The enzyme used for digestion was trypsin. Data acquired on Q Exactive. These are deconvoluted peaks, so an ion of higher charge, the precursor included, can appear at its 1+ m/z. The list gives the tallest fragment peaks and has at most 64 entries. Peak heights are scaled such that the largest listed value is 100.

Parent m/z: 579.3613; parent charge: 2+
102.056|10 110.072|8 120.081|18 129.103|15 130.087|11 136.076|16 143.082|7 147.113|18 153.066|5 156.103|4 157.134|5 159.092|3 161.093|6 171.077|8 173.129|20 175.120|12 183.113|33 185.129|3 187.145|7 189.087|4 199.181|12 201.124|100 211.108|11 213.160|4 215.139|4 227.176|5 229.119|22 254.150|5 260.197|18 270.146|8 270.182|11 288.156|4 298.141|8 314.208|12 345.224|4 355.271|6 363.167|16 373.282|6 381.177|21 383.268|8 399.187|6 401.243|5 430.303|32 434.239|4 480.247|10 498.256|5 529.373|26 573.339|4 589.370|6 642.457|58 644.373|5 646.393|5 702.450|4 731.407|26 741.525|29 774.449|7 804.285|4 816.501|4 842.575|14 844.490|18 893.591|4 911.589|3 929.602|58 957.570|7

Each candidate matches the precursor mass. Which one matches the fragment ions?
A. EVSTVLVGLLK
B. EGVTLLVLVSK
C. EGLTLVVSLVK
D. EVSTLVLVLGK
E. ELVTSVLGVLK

Option A. The matched b and y ions number 10 for A, 1 for B, 1 for C, 6 for D and 3 for E.

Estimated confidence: confident
Fragment assignments: a1 (102.06) | y1-H2O (129.10) | y1-NH3 (130.09) | y1 (147.11) | internal ST-CO (161.09) | internal ST-H2O (171.08) | internal ST (189.09) | internal LL-CO (199.18) | a2 (201.12) | b2-H2O (211.11) | internal VL (213.16) | internal LL (227.18) | b2 (229.12) | y2 (260.20) | internal LVG (270.18) | a3 (288.16) | b3-H2O (298.14) | internal TVL (314.21) | y3-H2O (355.27) | y3 (373.28) | internal LVGL (383.27) | b4-H2O (399.19) | internal STVL (401.24) | y4 (430.30) | b5-H2O (498.26) | y5 (529.37) | y6 (642.46) | y7 (741.53) | y8 (842.58) | y9-H2O (911.59) | y9 (929.60)